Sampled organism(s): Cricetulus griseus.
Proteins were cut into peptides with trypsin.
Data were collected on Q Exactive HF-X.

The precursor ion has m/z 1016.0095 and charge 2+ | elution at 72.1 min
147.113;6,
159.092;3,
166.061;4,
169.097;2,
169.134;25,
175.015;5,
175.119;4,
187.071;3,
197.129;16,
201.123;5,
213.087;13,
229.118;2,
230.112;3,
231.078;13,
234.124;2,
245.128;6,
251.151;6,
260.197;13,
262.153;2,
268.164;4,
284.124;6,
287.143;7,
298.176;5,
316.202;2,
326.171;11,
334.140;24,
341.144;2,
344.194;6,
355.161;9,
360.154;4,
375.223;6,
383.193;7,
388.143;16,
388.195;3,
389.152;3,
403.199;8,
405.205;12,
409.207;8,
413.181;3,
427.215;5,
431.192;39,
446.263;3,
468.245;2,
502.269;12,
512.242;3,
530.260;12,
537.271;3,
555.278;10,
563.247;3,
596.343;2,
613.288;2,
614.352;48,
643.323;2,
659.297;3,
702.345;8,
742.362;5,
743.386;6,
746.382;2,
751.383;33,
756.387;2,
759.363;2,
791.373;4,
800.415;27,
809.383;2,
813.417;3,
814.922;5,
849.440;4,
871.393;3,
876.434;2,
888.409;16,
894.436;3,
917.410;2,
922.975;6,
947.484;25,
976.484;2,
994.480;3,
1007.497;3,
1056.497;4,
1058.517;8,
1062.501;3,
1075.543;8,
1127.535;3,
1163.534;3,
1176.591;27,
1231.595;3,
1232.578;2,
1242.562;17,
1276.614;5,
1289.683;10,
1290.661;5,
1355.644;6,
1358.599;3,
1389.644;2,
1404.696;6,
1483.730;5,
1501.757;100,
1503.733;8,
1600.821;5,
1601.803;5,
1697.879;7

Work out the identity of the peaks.
1501.76 -> y14+, 614.35 -> y6+, 431.19 -> b4+, 751.38 -> y14++, 800.42 -> y8+, 1176.59 -> y11+, 169.13 -> internal-PV-CO, 947.48 -> y9+, 334.14 -> b3+, 197.13 -> internal-PV, 260.20 -> y2+, 213.09 -> internal-PN(deam), 530.26 -> b5+, 502.27 -> a5+, 326.17 -> internal-PN(deam)I, 555.28 -> internal-PN(deam)ITQ, 1289.68 -> y12+, 355.16 -> internal-GEPA, 702.35 -> internal-PN(deam)ITQF, 1058.52 -> y10-NH3+, 403.20 -> a4+, 409.21 -> internal-PVPN(deam), 1075.54 -> y10+, 1697.88 -> y16+, 245.13 -> internal-FP, 1404.70 -> y13+, 375.22 -> y3+, 344.19 -> internal-FPV, 147.11 -> y1+, 922.98 -> y17++, 284.12 -> internal-GEP, 427.22 -> internal-PN(deam)IT, 1600.82 -> y15+, 201.12 -> internal-N(deam)I-CO, 849.44 -> y16++, 360.15 -> internal-DFP, 1231.60 -> b11+, 230.11 -> internal-TQ, 446.26 -> y4+, 413.18 -> b4-H2O+, 187.07 -> b2+, 1007.50 -> parent-NH3++, 169.10 -> internal-PA, 468.25 -> internal-PAADI, 596.34 -> y6-H2O+, 229.12 -> internal-N(deam)I

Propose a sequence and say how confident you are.
ADFPVPN(deam)ITQFGEPAADIK, probability 0.98

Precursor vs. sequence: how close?
Error in ppm: +2.3 (calculated m/z 1016.0071).

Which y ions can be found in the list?
y1, y2, y3, y4, y6, y8, y9, y10, y11, y12, y13, y14, y15, y16 and y17.